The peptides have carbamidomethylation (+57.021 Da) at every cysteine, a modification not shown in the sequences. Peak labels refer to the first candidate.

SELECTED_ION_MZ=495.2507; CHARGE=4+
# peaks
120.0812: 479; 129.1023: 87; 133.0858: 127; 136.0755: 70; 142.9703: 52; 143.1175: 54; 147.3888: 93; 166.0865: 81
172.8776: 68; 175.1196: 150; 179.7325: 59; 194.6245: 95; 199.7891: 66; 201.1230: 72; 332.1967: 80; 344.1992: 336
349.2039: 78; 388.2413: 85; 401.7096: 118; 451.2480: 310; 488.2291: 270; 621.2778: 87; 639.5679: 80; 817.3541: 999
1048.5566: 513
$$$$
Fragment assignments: 120.0812 = imm F, 175.1196 = y1, 194.6245 = y3^2, 344.1992 = y6^2, 388.2413 = y3, 401.7096 = y7^2, 451.2480 = y8^2, 488.2291 = b4, 817.3541 = b7, 1048.5566 = y9
Peptide matches:
1) ARMEVDDLFVDLADGRR (confidence 99%)
PTMs: none; Chemical formula: C83H136N26O28S; Error: -0.1 ppm; Explained intensity: 74%; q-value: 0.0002; Measured neutral mass: 1976.974 Da; Residues whose order the peaks leave open: A1-E4, V5-D7, L12-D14, G15-R16

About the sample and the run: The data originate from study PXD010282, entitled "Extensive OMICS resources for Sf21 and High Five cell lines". Species in the dataset: Spodoptera frugiperda and Trichoplusia ni. Conditions of this sample: strain: High Five; material: cells; extract: tryptic peptides, high pH reversed-phase prefractionated; method: MaxQuant Andromeda peak list, HCD FTMS. The peptides result from digestion with trypsin. Where isotope peaks gave a fragment's charge, it was converted to its singly charged m/z.